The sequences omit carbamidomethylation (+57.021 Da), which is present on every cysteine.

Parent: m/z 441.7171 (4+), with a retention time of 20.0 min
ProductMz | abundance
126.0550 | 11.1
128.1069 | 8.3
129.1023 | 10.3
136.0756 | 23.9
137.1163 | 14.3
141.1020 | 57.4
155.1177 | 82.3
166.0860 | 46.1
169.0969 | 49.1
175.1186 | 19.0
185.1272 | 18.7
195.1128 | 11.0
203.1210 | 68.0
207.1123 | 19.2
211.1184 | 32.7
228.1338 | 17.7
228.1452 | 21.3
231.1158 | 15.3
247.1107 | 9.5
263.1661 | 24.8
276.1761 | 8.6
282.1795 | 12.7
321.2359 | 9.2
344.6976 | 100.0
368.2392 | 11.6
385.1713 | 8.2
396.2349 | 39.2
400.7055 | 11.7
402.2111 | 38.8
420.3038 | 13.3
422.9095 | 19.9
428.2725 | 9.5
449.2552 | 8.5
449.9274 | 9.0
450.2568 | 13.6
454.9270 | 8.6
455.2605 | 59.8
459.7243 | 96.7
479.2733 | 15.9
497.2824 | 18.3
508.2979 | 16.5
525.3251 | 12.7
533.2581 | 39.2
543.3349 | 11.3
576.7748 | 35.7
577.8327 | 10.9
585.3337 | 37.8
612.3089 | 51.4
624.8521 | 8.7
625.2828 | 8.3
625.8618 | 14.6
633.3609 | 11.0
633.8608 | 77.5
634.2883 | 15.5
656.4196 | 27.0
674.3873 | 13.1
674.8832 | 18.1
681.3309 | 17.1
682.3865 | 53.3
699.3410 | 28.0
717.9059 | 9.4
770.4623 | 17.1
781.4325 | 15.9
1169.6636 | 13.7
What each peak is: {"y1 +R": 175.1186, "y3 +PR": 428.2725, "y4 +P": 525.3251, "y4^2+": 263.1661, "y5^2+ +Y": 344.6976, "y6^2+ +D": 402.2111, "y7^2+ +D": 459.7243, "y8^2+ +F": 533.2581, "y9^2+ +S": 576.7748, "y10^2+ +D": 634.2883, "b2 +AR": 228.1452, "b4 +PA": 396.2349, "b5 +T": 497.2824, "b6 +D": 612.3089, "b7 +S": 699.3410, "y4-17": 508.2979, "y10-18^2+": 625.2828, "b2-17": 211.1184, "b5-18": 479.2733, "b7-18": 681.3309, "a4": 368.2392, "int. PA-28": 141.1020, "int. PA": 169.0969, "int. PP": 195.1128, "int. PATD": 385.1713, "imm. Y": 136.0756}
Proposed peptide: ARPATDSFDDYPPRR
Estimated confidence: 0.99
Runners-up: none close
PTMs: none | Chemical formula: C76H114N24O25 | Mass error: +0.3 ppm | Intensity explained: 49% | Source protein: Eukaryotic translation initiation factor 4B (EIF4B, P23588) | Residues: 201-215 | Protein's organism: Homo sapiens | Measured neutral mass: 1762.839 Da

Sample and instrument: The sample comes from Homo sapiens. Sample details: strain: A549; material: cells; treatment: TNF-alpha; extract: FLAG-TNF receptor complex pull-down, in-gel digestion; method: SILAC labelling; fraction: 4. Proteolysis was carried out with trypsin. Fragmented by HCD.